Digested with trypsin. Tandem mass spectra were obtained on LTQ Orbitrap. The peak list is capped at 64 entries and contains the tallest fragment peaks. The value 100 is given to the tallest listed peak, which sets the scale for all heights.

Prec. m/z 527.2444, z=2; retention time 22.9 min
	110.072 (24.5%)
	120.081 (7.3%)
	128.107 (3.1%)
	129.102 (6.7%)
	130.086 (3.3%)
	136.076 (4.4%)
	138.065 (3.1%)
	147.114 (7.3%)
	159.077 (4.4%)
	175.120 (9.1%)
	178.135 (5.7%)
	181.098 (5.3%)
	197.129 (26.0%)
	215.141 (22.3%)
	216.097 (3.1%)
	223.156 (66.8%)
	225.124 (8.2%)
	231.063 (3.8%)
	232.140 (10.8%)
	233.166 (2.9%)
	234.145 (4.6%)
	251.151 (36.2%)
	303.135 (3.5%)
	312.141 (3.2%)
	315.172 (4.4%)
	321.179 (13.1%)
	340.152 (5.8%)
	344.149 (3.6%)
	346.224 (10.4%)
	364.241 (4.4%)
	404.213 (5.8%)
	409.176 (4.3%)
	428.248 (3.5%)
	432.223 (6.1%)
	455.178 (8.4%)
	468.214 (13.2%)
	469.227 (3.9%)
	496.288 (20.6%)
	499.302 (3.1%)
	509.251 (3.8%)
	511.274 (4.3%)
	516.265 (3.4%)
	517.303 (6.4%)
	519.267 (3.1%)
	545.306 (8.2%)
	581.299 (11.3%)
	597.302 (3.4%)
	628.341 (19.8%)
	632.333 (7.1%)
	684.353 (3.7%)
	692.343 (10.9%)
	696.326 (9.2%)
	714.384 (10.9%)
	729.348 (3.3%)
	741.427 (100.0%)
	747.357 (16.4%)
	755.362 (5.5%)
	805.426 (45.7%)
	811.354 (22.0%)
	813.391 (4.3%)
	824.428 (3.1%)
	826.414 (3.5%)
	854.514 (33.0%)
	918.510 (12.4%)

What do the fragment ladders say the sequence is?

The precursor, m/z 527.2444 with charge state 2+, has neutral mass 1052.474 Da.

y-ion ladder, read starting at the C-terminus, from H2O plus a proton (19.018):
y1 147.114: +128.096 = K
y2 234.145: +87.031 = S
y3 321.179: +87.034 = S
y4 468.214: +147.035 = M(+15.99)
y5 581.299: +113.085 = L/I
y6 696.326: +115.027 = D
y7 811.354: +115.028 = D
Gap from the last y ion to MH+: 242.13 = possibly E + L/I, or K + N (order not shown)

Putting the steps together: [242.13]DDLM(+15.99)SSK. This is not a full sequence. Mass does not tell L from I, so L stands for either.

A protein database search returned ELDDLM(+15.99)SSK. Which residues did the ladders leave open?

EL accounts for the 242.13 gap (calc. 242.127).
The peptide's calculated mass is 1052.470 Da.

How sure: 99%
Peak assignments: 129.102 [y1-H2O] | 130.086 [y1-NH3] | 147.114 [y1] | 215.141 [a2] | 225.124 [b2-H2O] | 234.145 [y2] | 321.179 [y3] | 340.152 [b3-H2O] | 404.213 [y4-CH4SO] | 455.178 [b4-H2O] | 468.214 [y4] | 517.303 [y5-CH4SO] | 581.299 [y5] | 696.326 [y6] | 747.357 [y7-CH4SO] | 811.354 [y7]